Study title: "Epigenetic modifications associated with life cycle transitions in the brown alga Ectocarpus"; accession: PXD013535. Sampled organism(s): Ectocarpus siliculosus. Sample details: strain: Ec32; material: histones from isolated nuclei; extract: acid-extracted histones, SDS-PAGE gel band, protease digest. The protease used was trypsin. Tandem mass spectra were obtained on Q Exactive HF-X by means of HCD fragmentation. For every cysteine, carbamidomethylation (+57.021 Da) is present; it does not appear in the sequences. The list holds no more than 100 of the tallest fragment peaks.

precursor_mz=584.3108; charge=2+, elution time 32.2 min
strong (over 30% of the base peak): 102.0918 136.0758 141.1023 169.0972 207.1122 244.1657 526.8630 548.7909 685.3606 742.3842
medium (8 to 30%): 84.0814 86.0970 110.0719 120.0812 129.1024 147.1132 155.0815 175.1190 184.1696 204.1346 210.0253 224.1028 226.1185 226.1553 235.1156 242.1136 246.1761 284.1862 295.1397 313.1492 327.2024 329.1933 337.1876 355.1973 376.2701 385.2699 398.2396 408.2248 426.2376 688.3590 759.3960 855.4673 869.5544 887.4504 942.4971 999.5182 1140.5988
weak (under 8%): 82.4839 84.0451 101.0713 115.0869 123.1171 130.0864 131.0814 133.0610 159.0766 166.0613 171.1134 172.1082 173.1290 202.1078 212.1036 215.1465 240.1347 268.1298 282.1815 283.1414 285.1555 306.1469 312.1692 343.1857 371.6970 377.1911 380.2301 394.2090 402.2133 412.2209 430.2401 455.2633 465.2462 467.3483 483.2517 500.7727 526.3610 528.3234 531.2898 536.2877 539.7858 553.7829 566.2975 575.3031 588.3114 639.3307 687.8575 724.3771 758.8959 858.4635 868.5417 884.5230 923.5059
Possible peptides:
1) APGSIGPGTTPGR (confidence 0.99)
Molecular formula: C49H82N16O17
Theoretical neutral mass: 1166.6044 Da
Mass error: +2.3 ppm
Matched intensity: 47%
Protein: Large ribosomal subunit protein uL3c (rpl3, D1J752)
Residues the ladder does not order: P11-G12
Explained peaks: 175.12 = y(1) +R | 329.19 = y(3) +PG | 430.24 = y(4) +T | 531.29 = y(5) +T | 588.31 = y(6) +G | 685.36 = y(7) +P | 343.19 = y(7)^2 | 742.38 = y(8) +G | 371.70 = y(8)^2 | 855.47 = y(9) +I | 942.50 = y(10) +S | 999.52 = y(11) +G | 548.79 = y(12)^2 +P | 169.10 = b(2) +AP | 226.12 = b(3) +G | 313.15 = b(4) +S | 426.24 = b(5) +I | 483.25 = b(6) +G | 312.17 = y(3)-17 | 724.38 = y(8)-18 | 539.79 = y(12)-18^2 | 295.14 = b(4)-18 | 408.22 = b(5)-18 | 465.25 = b(6)-18 | 141.10 = a(2) | 285.16 = a(4) | 398.24 = a(5) | 455.26 = a(6) | 575.30 = p-18^2 | 131.08 = internal GT-28 | 155.08 = internal PG | 159.08 = internal GT | 171.11 = internal IG | 212.10 = internal GPG | 224.10 = internal PGS-18 | 242.11 = internal PGS | 355.20 = internal PGSI | 412.22 = internal PGSIG | 86.10 = Imm-L/I